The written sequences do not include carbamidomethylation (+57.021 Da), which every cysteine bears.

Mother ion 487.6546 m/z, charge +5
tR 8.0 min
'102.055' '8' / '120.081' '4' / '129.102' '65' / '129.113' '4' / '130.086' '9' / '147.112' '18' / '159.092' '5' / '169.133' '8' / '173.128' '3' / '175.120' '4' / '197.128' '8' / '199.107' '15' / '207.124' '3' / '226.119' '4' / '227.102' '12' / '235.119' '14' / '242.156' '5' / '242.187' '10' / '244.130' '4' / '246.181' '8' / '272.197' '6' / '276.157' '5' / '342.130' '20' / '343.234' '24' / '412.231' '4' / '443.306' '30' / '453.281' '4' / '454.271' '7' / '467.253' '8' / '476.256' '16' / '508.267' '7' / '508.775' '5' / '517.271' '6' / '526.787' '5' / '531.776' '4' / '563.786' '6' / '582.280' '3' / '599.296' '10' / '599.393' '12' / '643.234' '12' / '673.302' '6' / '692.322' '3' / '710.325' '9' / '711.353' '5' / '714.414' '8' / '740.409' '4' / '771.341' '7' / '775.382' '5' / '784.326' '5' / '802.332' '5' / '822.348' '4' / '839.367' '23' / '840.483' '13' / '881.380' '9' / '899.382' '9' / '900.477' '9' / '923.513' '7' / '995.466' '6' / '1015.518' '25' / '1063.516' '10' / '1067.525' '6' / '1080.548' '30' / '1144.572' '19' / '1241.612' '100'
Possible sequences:
  IKPHLM[Oxidation]SQELPEDWDKQPVK, probability 99%
PTMs: oxidation on M6
Precursor mass error: +0.2 ppm
Share of listed intensity explained: 71%
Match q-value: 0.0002
Observed mass: 2433.237 Da
Order not shown by the fragments: I1-K2, P3-S7, D13-W14, K16-Q17
Assigned peaks: 102.055 immonium E, 129.102 y1-H2O, 130.086 y1-NH3, 147.112 y1, 159.092 immonium W, 169.133 int PV-CO, 197.128 int PV, 199.107 int PE-CO, 207.124 int PH-CO, 226.119 int QP, 227.102 int PE, 235.119 int PH, 242.187 b2, 244.130 int DK, 246.181 y2, 342.130 int PED, 343.234 y3, 412.231 b7 2+, 453.281 y4-H2O, 454.271 y4-NH3, 467.253 b8-H2O 2+, 476.256 b8 2+, 508.267 y8 2+, 531.776 b9-H2O 2+, 563.786 y9-H2O 2+, 599.393 y5, 643.234 int PEDWD, 710.325 int PHLM[Oxidation]SQ, 714.414 y6, 1015.518 y8, 1063.516 b9-NH3, 1080.548 b9, 1144.572 y9, 1241.612 y10

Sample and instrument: Digestion was done with trypsin. The mass spectrometer used for acquisition was Orbitrap Fusion Lumos.